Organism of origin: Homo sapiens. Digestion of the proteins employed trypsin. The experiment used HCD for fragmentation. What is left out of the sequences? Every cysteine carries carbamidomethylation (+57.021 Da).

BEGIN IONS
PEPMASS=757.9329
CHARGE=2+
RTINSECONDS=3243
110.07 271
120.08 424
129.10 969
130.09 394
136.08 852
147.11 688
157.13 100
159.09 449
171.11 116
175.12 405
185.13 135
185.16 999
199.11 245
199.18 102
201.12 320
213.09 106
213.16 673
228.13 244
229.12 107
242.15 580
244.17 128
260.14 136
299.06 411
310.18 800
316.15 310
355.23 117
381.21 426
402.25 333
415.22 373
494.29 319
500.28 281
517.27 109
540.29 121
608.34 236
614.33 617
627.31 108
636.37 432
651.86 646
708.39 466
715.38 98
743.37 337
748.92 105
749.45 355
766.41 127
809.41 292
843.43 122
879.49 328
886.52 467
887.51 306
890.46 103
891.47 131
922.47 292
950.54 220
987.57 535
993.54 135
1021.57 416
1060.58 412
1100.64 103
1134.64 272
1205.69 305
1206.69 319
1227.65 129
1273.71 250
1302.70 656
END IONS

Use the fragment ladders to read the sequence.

The precursor ion (m/z 757.9329, charge 2+) has a neutral mass of 1513.851 Da.

y series, read from the C-terminus, beginning at water plus a proton (19.018):
y1 147.11: +128.09 = K
y2 310.18: +163.07 = Y
y3 381.21: +71.03 = A
y4 494.29: +113.08 = L/I
y6 636.37: +142.08 = possibly A + A
y7 749.45: +113.08 = L/I
y8 886.52: +137.07 = H
y9 987.57: +101.05 = T
y10 1100.64: +113.07 = L/I
y12 1302.70: +202.06 = a mass that would fit A + M, or D + S
Subtracting the last y ion from MH+: 212.16 = a mass that would fit L/I + V

b ladder from the N-terminus, baseline proton = 1.007:
b2 213.16: +212.15 = a mass that would fit L/I + V
b4 415.22: +202.06 = a mass that would fit A + M, or D + S
b? 766.41: +351.19 = an unread stretch
b? 879.49: +113.08 = L/I
b? 950.54: +71.05 = A
b? 1021.57: +71.03 = A
b? 1134.64: +113.07 = L/I
b? 1205.69: +71.05 = A
(MH+ - H2O) less the final b ion: 291.16 = a mass that would fit K + Y

These steps get as far as <gap 212.15><gap 202.06>LTHLAALAYK, leaving the gaps open. Read L as L or I.

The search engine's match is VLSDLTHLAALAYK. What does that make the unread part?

The gap of 212.15 is VL, calculated 212.152.
The gap of 202.06 is SD, calculated 202.059.
Calculated mass 1513.850 Da; observed 1513.851 Da.

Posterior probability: 99%
Marked peaks:
mz,ion
110.07,imm H
129.10,y1-H2O
130.09,y1-NH3
136.08,imm Y
147.11,y1
157.13,int LA-CO
185.13,int LA
185.16,a2
201.12,int LS
213.16,b2
229.12,int DL
310.18,y2
316.15,int LSD
381.21,y3
415.22,b4
494.29,y4
608.34,y11²⁺
636.37,y6
651.86,y12²⁺
708.39,y13²⁺
748.92,precursor-H2O²⁺
749.45,y7
766.41,b7
879.49,b8
886.52,y8
950.54,b9
987.57,y9
1021.57,b10
1100.64,y10
1134.64,b11
1205.69,b12
1206.69,b12+i
1302.70,y12